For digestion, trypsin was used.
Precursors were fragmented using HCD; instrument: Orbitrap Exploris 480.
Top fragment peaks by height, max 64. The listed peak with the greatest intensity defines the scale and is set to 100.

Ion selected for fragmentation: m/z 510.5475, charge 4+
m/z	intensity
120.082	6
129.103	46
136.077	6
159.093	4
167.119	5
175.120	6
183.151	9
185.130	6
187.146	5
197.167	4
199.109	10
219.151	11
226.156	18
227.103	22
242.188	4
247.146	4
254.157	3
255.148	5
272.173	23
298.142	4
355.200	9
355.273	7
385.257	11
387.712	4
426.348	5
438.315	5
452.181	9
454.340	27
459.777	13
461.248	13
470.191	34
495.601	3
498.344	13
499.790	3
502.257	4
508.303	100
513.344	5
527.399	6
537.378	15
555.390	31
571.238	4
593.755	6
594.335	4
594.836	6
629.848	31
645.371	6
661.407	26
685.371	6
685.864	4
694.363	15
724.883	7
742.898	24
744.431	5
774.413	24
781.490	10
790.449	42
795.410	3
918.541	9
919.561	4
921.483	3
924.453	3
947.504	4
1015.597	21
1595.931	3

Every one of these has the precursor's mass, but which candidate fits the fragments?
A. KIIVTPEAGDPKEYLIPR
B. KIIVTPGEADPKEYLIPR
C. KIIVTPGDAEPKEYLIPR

Candidate A: KIIVTPEAGDPKEYLIPR. Matched fragment ions of the b and y series: 20 for A, 17 for B and 17 for C.

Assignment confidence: 0.99
Fragment ions: 175.120 y1+, 272.173 y2+, 385.257 y3+, 498.344 y4+, 661.407 y5+, 790.449 y6+, 918.541 y7+, 459.777 y7++, 1015.597 y8+, 508.303 y8++, 594.335 y10++, 629.848 y11++, 694.363 y12++, 742.898 y13++, 495.601 y13+++, 242.188 b2+, 355.273 b3+, 454.340 b4+, 555.390 b5+, 781.490 b7+, 255.148 y2-NH3+, 499.790 y8-NH3++, 685.371 y12-H2O++, 685.864 y12-NH3++, 537.378 b5-H2O+, 426.348 a4+, 199.109 internal TP, 226.156 internal PK, 227.103 internal PE, 298.142 internal PEA, 355.200 internal PKE, 470.191 internal PEAGD, 744.431 internal PKEYLI, 136.077 imm Y, 594.836 y10++ isotope